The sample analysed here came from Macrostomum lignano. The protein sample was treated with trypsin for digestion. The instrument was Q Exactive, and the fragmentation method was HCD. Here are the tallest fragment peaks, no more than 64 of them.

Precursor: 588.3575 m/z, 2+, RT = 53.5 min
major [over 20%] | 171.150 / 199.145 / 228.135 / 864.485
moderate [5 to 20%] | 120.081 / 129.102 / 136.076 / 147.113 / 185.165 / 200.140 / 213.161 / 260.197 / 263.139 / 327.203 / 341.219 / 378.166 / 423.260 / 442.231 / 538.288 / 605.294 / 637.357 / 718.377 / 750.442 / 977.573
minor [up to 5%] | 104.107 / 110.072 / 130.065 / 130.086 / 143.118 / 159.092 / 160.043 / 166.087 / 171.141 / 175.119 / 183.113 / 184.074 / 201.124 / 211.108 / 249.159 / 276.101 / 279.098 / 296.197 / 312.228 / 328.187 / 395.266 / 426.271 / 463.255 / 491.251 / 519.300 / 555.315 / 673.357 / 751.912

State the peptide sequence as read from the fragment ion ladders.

The precursor at m/z 588.3575, charge 2+, has a neutral mass of 1174.700 Da.

In the y series, reading runs from the C-terminus and begins at water plus a proton (19.018):
y1 147.113: +128.095 = K
y2 260.197: +113.084 = L/I
y3 423.260: +163.063 = Y
y4 538.288: +115.028 = D
y5 637.357: +99.069 = V
y6 750.442: +113.085 = L/I
y7 864.485: +114.043 = N
y8 977.573: +113.088 = L/I
Last y ion to MH+: 198.13 = tentatively V + V

Starting from a proton (1.007), the b series reads from the N-terminus:
b2 199.145: +198.138 = tentatively V + V
b3 312.228: +113.083 = L/I
b4 426.271: +114.043 = N

Together the steps give [gap 198.138]LNLVDYLK, with each open stretch written as its mass. L stands for leucine or isoleucine, which have the same mass.

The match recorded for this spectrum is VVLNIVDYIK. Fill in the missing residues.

198.138 = VV (calculated 198.137)
Its calculated mass is 1174.696 Da, and the precursor gives 1174.700.

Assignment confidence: very strong
What each peak is:
147.113: y1
260.197: y2
423.260: y3
538.288: y4
637.357: y5
750.442: y6
864.485: y7
977.573: y8
199.145: b2
312.228: b3
426.271: b4
129.102: y1-H2O
130.086: y1-NH3
171.150: a2
185.165: int(VL-CO)
200.140: int(LN-CO)
213.161: int(VL)
228.135: int(LN)
279.098: int(DY)
327.203: int(VLN)
328.187: int(IVD)
341.219: int(LNI)
378.166: int(VDY)
442.231: int(NIVD)
491.251: int(IVDY)
136.076: imm. Y